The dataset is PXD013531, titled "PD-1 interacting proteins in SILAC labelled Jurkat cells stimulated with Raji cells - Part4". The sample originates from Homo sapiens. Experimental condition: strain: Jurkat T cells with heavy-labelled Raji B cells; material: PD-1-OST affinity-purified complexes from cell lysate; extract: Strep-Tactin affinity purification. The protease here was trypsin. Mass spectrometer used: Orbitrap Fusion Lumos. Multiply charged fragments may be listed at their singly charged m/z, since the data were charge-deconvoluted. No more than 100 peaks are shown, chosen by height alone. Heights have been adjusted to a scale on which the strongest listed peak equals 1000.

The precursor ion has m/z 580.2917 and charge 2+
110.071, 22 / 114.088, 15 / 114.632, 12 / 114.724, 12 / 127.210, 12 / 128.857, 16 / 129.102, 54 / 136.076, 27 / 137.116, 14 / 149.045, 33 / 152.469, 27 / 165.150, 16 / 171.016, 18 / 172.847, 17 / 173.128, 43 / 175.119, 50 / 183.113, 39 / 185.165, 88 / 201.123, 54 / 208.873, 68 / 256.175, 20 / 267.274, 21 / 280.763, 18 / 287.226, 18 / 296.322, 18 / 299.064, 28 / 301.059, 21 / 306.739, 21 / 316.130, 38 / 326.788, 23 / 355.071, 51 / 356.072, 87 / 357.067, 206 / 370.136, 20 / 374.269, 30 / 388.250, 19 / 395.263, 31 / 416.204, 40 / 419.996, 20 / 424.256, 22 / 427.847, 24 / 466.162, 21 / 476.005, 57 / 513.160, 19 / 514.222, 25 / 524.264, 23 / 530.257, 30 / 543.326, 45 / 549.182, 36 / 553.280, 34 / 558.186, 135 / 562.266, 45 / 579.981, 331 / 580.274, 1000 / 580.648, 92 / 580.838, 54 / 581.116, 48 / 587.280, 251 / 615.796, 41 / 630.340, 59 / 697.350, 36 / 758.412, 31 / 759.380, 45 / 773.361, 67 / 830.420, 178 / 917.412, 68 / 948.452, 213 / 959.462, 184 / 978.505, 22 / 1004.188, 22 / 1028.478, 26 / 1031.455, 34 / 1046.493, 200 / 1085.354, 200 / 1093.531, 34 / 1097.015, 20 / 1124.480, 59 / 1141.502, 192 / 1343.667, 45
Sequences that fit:
1. ISEAETLC(+57.02)TK(+8.01), 99%
Monoisotopic mass: 1158.5682 Da | Mass error: +0.6 ppm | Share of listed intensity explained: 17% | Bond coverage: 7 of 9 | Observed mass: 1158.569 Da | Stretches of unproven order: T6-L7, T9-K10
Identified fragments:
1046.493	y9
959.462	y8
830.420	y7
630.340	y5
201.123	b2
759.380	y6
173.128	a2
416.204	y3
183.113	b2-H2O
1028.478	y9-H2O
256.175	y2
137.116	y1-H2O